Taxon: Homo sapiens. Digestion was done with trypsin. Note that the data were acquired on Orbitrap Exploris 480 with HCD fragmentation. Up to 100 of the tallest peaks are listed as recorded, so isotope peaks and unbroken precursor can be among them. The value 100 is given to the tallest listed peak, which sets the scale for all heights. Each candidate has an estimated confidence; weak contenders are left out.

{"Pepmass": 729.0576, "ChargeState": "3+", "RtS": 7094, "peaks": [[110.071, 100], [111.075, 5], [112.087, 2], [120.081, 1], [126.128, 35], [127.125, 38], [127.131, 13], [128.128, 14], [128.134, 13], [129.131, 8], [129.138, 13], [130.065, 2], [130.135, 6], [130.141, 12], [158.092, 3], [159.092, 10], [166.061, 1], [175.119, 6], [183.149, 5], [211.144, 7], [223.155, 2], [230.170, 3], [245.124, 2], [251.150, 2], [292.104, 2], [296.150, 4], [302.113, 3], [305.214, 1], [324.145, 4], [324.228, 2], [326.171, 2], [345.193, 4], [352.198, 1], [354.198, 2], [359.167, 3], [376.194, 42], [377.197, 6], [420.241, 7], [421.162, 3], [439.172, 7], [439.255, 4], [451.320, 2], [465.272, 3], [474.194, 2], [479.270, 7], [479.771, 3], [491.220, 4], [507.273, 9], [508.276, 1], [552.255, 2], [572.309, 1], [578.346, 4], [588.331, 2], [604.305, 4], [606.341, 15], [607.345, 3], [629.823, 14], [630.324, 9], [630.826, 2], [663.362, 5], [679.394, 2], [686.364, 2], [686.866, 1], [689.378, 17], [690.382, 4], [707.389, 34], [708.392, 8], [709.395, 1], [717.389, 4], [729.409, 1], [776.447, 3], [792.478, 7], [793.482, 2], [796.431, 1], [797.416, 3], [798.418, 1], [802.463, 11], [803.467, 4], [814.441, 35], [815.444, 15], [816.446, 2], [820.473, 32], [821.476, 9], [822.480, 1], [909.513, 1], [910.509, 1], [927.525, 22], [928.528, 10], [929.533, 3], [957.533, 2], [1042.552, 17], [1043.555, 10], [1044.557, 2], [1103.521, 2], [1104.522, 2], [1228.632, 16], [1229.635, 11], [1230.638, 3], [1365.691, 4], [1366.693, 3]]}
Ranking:
1) [TMTpro]-DSVTLHWDLPLIDGGSR 0.99
PTMs: a TMTpro tag on the N-terminus | Monoisotopic mass: 2184.1500 Da | Precursor mass error: +0.5 ppm | Explained intensity: 95% | Bonds covered: 14 of 16 | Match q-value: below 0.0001 | From protein: Titin (TTN, Q8WZ42) | Protein positions: 21809-21825 | Taxon: Homo sapiens | Neutral mass: 2184.151 Da
Fragment annotation:
* 110.071 = imm(H)
* 111.075 = imm(H) isotope
* 112.087 = imm(R-NH3)
* 126.128 = reporter
* 127.125 = reporter
* 127.131 = reporter
* 128.128 = reporter
* 128.134 = reporter
* 129.131 = reporter
* 129.138 = reporter
* 130.135 = reporter
* 130.141 = reporter
* 158.092 = y1-NH3
* 159.092 = imm(W)
* 175.119 = y1
* 183.149 = internal LP-CO
* 211.144 = internal LP
* 223.155 = internal LH-CO
* 245.124 = y2-NH3
* 251.150 = internal LH
* 296.150 = internal HW-CO
* 302.113 = internal WD
* 305.214 = cleaved tag
* 324.145 = internal HW
* 324.228 = internal LPL
* 326.171 = internal DLP
* 352.198 = internal TLH
* 359.167 = y4-NH3
* 376.194 = y4
* 377.197 = y4 isotope
* 420.241 = b1
* 439.172 = internal HWD
* 439.255 = internal DLPL
* 474.194 = y5-NH3
* 479.270 = b6++
* 479.771 = b6++ isotope
* 491.220 = y5
* 507.273 = b2
* 508.276 = b2 isotope
* 552.255 = internal LHWD
* 572.309 = b7++
* 578.346 = a3
* 588.331 = b3-H2O
* 604.305 = y6
* 606.341 = b3
* 607.345 = b3 isotope
* 629.823 = b8++
* 630.324 = b8++ isotope
* 630.826 = b8++ 2nd isotope
* 679.394 = a4
* 686.364 = b9++
* 686.866 = b9++ isotope
* 689.378 = b4-H2O
* 690.382 = b4-H2O isotope
* 707.389 = b4
* 708.392 = b4 isotope
* 709.395 = b4 2nd isotope
* 717.389 = y7
* 792.478 = a5
* 793.482 = a5 isotope
* 796.431 = y8-H2O
* 797.416 = y8-NH3
* 798.418 = y8-NH3 isotope
* 802.463 = b5-H2O
* 803.467 = b5-H2O isotope
* 814.441 = y8
* 815.444 = y8 isotope
* 816.446 = y8 2nd isotope
* 820.473 = b5
* 821.476 = b5 isotope
* 822.480 = b5 2nd isotope
* 909.513 = y9-H2O
* 910.509 = y9-H2O isotope
* 927.525 = y9
* 928.528 = y9 isotope
* 929.533 = a6
* 957.533 = b6
* 1042.552 = y10
* 1043.555 = y10 isotope
* 1044.557 = y10 2nd isotope
* 1228.632 = y11
* 1229.635 = y11 isotope
* 1230.638 = y11 2nd isotope
* 1365.691 = y12
* 1366.693 = y12 isotope